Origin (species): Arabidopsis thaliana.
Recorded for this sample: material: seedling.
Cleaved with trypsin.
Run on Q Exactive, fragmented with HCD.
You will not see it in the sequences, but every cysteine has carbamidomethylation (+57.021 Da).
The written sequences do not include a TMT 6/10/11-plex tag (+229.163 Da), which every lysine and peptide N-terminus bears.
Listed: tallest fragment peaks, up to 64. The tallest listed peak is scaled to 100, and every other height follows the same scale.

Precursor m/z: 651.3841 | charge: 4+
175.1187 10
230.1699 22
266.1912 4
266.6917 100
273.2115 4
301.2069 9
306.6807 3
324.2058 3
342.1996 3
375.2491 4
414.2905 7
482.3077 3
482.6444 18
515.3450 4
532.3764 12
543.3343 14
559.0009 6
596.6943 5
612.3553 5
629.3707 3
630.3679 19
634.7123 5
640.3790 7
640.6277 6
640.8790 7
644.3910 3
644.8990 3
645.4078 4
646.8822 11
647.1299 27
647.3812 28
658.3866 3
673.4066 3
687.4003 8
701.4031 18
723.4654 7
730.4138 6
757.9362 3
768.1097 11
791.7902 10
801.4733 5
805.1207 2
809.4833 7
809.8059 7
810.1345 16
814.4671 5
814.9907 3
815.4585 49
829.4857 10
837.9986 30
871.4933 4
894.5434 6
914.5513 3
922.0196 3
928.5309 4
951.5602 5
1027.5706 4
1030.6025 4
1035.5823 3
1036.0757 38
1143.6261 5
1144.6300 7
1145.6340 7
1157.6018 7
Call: ALESANLGGDKLNTIDKR - secure
Modified residues: only the fixed ones; Error: +0.6 ppm; Explained intensity: 77%; Bonds covered: 16 of 17; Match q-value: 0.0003; Precursor neutral mass: 2601.507 Da
Fragment annotation: y1 175.1187, intact tag 230.1699, y2 2+ 266.6917, a1 273.2115, b1 301.2069, y3 2+ 324.2058, b2 414.2905, y8 3+ 482.6444, a3 515.3450, y2 532.3764, b3 543.3343, y11 3+ 559.0009, y12 3+ 596.6943, b4-H2O 612.3553, b4 630.3679, y13 3+ 634.7123, precursor-H2O 4+ 646.8822, precursor-NH3 4+ 647.1299, precursor-NH3 4+ isotope 647.3812, y14 3+ 658.3866, a5 673.4066, y15 3+ 687.4003, b5 701.4031, y8 2+ 723.4654, y16 3+ 730.4138, b11 2+ 757.9362, y17 3+ 768.1097, y10 2+ 809.4833, b17 3+ 810.1345, b12 2+ 814.4671, y11-NH3 2+ 829.4857, y11 2+ 837.9986, b13 2+ 871.4933, y12 2+ 894.5434, b14 2+ 922.0196, b7 928.5309, y13 2+ 951.5602, b16-NH3 2+ 1027.5706, y15 2+ 1030.6025, b16 2+ 1036.0757, b10 1157.6018